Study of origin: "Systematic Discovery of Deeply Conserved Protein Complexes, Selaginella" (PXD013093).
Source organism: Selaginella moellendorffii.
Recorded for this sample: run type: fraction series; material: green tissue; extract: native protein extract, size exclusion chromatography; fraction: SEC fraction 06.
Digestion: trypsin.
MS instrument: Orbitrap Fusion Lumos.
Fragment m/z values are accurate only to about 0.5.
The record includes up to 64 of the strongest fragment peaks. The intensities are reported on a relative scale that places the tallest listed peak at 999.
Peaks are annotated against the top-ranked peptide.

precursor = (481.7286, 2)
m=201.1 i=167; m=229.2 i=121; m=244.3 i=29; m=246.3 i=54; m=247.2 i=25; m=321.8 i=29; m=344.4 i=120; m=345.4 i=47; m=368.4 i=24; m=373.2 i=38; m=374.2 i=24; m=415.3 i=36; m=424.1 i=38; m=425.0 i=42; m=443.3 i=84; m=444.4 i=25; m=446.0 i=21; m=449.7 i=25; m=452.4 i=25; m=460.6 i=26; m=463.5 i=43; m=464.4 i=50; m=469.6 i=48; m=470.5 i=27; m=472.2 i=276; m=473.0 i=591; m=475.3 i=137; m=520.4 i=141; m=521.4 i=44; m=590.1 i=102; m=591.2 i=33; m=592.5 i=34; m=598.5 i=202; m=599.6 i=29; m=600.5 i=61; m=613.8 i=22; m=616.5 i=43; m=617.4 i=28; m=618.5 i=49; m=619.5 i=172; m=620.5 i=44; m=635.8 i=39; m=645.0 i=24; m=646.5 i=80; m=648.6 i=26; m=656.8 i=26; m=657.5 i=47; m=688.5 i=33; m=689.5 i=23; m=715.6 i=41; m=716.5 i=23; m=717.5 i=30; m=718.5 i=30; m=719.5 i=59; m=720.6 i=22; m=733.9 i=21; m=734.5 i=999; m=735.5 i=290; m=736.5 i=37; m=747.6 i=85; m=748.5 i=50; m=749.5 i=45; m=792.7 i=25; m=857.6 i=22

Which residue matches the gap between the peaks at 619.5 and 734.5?
The gap comes to 115.0. The residue that fits is aspartate (D), residue mass 115.0.

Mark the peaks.
y2 at 244.3; y4 at 520.4; y5 at 619.5; y6 at 734.5; b2 at 229.2; b3 at 344.4; b4 at 443.3; b6 at 719.5; a2 at 201.1; parent-H2O(2+) at 473.0; b4 13C at 444.4; y4 13C at 521.4; y5 13C at 620.5; b6 13C at 720.6; y6 13C at 735.5

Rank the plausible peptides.
1) DLDVM(+15.99)EPK, very high, 99%

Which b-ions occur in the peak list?
b2, b3, b4 and b6.

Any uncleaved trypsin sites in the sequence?
The peptide contains none.

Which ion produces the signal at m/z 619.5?
The signal at m/z 619.5 is annotated y5: the last 5 residues (VMEPK), charge 1+.

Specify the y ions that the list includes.
y2, y4, y5 and y6.